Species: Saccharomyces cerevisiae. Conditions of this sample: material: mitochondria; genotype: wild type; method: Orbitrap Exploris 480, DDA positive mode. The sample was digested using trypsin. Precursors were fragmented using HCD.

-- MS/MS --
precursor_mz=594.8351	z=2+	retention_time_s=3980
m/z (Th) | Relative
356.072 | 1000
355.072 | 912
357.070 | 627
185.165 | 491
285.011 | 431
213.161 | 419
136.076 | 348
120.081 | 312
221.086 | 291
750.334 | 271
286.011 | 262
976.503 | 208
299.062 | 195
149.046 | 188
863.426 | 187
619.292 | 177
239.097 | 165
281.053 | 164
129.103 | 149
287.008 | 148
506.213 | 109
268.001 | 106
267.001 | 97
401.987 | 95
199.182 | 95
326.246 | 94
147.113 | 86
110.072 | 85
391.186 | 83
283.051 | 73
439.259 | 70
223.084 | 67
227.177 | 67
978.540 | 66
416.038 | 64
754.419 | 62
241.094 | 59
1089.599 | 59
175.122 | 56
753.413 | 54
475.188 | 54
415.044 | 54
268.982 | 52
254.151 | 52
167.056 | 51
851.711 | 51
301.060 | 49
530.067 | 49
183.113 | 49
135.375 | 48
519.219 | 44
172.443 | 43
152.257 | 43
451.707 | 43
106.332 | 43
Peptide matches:
  VLLLMLDDEK (99%)
Molecular formula: C53H93N11O17S; Theoretical neutral mass: 1187.6472 Da; Error: +7.1 ppm; Matched intensity: 26%; Bonds covered: 8 of 9; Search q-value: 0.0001; Source protein: Meiotic sister-chromatid recombination protein 6, mitochondrial (MSC6, Q08818); Species: Saccharomyces cerevisiae; Observed mass: 1187.656 Da
Identified fragments:
ion	m/z
y1	147.113
y3	391.186
y4	506.213
y5	619.292
y6	750.334
y7	863.426
y8	976.503
y9	1089.599
b2	213.161
b3	326.246
y1-18	129.103
a2	185.165
internal MLDD	475.188